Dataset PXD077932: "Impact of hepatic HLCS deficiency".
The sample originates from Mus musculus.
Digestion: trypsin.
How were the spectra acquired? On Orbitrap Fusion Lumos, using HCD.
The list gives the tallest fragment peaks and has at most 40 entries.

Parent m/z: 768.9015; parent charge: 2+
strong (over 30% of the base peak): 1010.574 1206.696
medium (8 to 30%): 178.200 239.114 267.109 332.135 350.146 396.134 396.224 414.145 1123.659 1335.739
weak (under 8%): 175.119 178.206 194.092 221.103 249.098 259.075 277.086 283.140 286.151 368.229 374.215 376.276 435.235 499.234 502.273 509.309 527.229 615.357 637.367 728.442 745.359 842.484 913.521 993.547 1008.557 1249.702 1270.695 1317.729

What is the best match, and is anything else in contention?
HEM(ox)LPANLIQAQR
Posterior probability: 0.99

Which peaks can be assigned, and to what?
y1	175.119
a2	239.114
b2-H2O	249.098
int EM(ox)-H2O	259.075
b2	267.109
int EM(ox)	277.086
int PAN	283.140
y2-NH3	286.151
b3-CH4SO	350.146
y3	374.215
b3-H2O	396.134
int LPAN	396.224
b3	414.145
a4	499.234
y4	502.273
int PANLI	509.309
b4	527.229
y5	615.357
int PANLIQ	637.367
y6	728.442
b7-CH4SO	745.359
y7	842.484
y8	913.521
y9-NH3	993.547
y9	1010.574
y10	1123.659
y11-CH4SO	1206.696
y11	1270.695
y12-CH4SO	1335.739

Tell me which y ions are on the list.
y1, y3, y4, y5, y6, y7, y8, y9, y10 and y11.